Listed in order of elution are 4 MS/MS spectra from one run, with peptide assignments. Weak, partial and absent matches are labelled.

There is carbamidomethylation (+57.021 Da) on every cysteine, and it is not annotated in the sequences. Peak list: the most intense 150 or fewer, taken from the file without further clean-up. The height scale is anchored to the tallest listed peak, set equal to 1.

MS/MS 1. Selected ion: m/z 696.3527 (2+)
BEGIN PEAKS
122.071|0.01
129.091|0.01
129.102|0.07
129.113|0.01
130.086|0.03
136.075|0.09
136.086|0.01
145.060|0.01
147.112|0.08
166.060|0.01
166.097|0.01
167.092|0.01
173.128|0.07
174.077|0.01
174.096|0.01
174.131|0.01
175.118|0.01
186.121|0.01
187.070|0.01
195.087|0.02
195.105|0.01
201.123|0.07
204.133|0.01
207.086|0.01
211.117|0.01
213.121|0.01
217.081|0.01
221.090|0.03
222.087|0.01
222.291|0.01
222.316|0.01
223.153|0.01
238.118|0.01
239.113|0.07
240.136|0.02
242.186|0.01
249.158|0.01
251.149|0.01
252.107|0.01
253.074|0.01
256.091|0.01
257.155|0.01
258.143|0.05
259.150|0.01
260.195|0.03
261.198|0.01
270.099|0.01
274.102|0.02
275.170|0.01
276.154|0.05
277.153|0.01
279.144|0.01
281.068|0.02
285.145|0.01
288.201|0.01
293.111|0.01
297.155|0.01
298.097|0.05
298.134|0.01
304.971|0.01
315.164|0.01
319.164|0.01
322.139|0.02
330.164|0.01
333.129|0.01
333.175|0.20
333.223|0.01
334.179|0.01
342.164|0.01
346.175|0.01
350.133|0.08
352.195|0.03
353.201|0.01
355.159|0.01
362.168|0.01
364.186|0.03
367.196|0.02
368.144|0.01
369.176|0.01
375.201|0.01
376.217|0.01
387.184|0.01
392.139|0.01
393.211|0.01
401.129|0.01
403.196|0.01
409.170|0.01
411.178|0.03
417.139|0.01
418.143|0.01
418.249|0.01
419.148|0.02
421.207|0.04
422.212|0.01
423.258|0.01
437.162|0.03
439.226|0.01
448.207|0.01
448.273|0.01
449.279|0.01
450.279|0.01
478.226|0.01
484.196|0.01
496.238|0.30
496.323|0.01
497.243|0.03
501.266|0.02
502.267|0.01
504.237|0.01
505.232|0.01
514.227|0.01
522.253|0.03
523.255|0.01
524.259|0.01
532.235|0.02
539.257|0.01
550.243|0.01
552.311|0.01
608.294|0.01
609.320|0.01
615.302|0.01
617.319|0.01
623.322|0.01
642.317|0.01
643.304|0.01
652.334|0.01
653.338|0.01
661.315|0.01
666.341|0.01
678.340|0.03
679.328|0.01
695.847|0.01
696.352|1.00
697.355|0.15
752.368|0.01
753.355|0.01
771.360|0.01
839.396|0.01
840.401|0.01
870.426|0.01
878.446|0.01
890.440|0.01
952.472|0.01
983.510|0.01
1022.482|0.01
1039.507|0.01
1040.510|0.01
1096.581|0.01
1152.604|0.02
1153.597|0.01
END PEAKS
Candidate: not identified

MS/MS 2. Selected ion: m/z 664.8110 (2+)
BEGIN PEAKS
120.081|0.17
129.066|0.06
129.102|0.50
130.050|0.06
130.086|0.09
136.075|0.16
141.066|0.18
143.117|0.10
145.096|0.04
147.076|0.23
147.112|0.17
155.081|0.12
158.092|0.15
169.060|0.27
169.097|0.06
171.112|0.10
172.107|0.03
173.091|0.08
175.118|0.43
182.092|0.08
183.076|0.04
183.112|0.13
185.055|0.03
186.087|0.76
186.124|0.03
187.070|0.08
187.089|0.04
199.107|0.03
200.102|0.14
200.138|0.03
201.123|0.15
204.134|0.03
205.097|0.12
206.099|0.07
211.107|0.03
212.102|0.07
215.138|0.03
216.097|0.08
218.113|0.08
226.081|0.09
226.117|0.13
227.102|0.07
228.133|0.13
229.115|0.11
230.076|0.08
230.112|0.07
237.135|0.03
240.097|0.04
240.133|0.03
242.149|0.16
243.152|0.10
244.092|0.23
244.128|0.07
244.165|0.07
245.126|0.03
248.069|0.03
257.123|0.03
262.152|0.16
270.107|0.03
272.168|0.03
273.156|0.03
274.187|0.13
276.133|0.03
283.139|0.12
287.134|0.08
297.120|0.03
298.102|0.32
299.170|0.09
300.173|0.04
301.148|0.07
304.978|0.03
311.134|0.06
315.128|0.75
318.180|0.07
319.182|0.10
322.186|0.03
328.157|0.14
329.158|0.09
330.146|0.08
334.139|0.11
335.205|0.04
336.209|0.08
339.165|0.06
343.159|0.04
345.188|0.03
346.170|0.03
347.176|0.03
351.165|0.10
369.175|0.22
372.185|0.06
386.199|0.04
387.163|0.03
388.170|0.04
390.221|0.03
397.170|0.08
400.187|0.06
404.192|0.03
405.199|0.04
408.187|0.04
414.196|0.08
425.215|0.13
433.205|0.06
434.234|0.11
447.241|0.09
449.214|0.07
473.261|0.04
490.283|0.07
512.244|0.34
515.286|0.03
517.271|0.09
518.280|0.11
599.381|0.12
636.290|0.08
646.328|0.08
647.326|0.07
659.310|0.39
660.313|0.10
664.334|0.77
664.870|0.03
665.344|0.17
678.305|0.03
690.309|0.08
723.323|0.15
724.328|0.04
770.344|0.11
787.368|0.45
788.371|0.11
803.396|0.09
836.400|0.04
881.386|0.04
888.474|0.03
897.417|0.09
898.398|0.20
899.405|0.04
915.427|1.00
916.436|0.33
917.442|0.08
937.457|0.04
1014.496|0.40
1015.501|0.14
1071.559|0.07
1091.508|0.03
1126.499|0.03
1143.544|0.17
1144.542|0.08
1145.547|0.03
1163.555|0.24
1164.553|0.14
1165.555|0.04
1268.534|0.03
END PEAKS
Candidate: no confident match

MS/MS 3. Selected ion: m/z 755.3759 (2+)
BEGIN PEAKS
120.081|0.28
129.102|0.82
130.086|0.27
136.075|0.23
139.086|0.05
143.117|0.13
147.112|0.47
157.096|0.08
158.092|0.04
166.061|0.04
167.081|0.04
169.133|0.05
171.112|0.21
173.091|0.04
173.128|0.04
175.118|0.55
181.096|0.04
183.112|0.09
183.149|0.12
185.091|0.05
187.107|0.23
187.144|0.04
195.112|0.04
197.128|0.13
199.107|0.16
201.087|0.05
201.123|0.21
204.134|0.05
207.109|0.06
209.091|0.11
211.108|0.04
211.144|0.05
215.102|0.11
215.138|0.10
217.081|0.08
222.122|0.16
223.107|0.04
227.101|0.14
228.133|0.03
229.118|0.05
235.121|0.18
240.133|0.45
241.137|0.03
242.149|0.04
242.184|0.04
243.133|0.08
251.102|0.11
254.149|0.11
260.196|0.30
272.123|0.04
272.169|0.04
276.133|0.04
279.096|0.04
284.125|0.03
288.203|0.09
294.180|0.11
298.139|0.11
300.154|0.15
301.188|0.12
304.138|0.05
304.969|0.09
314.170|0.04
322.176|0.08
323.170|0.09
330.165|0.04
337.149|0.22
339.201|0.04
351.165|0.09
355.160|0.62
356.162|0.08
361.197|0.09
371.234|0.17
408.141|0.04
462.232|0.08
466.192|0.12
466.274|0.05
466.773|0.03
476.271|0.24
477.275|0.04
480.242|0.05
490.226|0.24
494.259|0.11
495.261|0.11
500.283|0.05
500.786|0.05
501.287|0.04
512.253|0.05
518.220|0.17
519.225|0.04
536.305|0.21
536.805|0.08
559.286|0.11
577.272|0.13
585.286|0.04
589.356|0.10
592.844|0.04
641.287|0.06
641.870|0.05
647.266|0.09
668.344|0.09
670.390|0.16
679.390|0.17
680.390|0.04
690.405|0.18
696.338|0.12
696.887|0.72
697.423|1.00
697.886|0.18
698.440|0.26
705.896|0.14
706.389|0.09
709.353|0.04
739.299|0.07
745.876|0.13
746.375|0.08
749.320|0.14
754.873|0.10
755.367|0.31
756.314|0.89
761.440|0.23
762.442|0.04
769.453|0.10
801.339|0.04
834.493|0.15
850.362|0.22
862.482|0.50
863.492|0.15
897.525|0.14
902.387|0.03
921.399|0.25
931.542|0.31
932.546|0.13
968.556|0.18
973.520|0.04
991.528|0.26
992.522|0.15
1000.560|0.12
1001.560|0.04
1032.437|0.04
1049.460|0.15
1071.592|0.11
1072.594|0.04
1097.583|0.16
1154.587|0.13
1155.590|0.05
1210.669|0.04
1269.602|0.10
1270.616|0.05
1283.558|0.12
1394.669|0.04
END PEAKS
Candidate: MTKTDPAPMAPPPR (35%)
Labelled peaks: 158.092 = y1-NH3 | 175.118 = y1 | 272.169 = y2 | 361.197 = b3 | 462.232 = b4 | 466.274 = y4 | 577.272 = b5 | 668.344 = y6
Probably mixed in: EVSFQATGDSEWR/2 at m/z 756.34, with 229.118 = b2 | 749.320 = y6 | 850.362 = y7 | 921.399 = y8 | 1049.460 = y9 | 1283.558 = y11

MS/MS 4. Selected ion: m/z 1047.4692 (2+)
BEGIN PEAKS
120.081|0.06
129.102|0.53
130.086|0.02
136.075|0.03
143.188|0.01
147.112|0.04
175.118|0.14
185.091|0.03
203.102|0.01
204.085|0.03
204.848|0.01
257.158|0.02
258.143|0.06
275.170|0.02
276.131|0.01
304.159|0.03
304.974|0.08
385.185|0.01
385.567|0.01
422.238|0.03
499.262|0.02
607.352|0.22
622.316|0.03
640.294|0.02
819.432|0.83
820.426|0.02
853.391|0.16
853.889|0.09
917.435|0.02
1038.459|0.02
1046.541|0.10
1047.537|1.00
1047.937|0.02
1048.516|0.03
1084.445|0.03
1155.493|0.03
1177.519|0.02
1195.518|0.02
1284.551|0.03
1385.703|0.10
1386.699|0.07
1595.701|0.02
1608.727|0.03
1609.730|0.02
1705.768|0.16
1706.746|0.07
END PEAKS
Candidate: EMKPPTSQEEWEAEFQK (98%)
Labelled peaks: 120.081 = imm(F) | 129.102 = y1-H2O | 130.086 = y1-NH3 | 147.112 = y1 | 257.158 = y2-H2O | 258.143 = y2-NH3 | 275.170 = y2 | 422.238 = y3 | 622.316 = y5 | 640.294 = int(PPTSQE) | 853.391 = y14++ | 853.889 = y14++ isotope | 917.435 = y15++ | 1038.459 = parent-H2O++ | 1177.519 = y9-H2O | 1195.518 = y9 | 1608.727 = y13 | 1609.730 = y13 isotope | 1705.768 = y14

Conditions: Species of origin: Mus musculus. Sample details: material: male germ cells; fraction: fraction 1. The digesting enzyme was trypsin. Instrument = Q Exactive HF; fragmentation = HCD.